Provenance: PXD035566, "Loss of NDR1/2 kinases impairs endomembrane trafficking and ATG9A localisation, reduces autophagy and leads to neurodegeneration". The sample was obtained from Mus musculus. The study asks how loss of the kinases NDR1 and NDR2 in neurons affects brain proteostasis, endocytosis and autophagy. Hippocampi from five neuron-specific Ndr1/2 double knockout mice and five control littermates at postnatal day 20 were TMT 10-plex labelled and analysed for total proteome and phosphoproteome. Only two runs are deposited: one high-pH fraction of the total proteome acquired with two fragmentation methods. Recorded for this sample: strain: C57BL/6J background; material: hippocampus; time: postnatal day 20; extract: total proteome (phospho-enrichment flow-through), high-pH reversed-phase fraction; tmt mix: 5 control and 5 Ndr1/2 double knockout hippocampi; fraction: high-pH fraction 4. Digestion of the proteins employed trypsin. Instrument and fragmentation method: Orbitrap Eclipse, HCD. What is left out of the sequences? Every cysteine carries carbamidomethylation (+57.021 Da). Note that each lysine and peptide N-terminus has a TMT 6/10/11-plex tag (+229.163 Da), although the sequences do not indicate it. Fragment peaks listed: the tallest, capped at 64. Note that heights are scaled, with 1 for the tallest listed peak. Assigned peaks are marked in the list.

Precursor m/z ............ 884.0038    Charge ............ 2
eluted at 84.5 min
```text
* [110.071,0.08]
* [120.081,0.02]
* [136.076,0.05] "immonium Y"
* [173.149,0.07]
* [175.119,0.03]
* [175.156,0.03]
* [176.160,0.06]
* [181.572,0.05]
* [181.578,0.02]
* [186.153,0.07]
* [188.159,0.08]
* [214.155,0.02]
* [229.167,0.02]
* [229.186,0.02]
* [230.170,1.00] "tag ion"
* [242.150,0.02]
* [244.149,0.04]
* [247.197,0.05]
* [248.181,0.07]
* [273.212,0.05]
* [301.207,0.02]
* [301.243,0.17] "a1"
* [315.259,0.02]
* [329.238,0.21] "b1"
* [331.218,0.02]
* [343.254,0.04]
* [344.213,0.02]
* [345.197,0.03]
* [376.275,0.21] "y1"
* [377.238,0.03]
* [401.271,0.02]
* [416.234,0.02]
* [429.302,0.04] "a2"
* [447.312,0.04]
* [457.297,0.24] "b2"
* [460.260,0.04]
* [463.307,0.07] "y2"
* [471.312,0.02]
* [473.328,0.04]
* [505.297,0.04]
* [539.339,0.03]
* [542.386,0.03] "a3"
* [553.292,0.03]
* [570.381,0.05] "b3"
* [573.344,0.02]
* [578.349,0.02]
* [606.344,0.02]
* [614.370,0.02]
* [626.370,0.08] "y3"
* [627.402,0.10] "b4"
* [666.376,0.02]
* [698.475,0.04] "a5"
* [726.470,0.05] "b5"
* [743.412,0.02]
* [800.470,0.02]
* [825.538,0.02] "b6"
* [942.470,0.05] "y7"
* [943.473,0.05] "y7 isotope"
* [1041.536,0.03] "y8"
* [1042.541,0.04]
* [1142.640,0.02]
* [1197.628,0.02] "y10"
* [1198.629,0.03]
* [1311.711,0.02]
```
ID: VQIGVVGGSDYSK
ID confidence: almost certain, 99%
Modifications: only the fixed ones
Chemical formula: C73[13C]8H133N17[15N]2O24
Precursor error: -2.8 ppm
Matched intensity: 62%
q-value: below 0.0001
Protein match: Phosphomannomutase 1 (Pmm1, O35621)
Protein positions: 46-58
Measured neutral mass: 1765.993 Da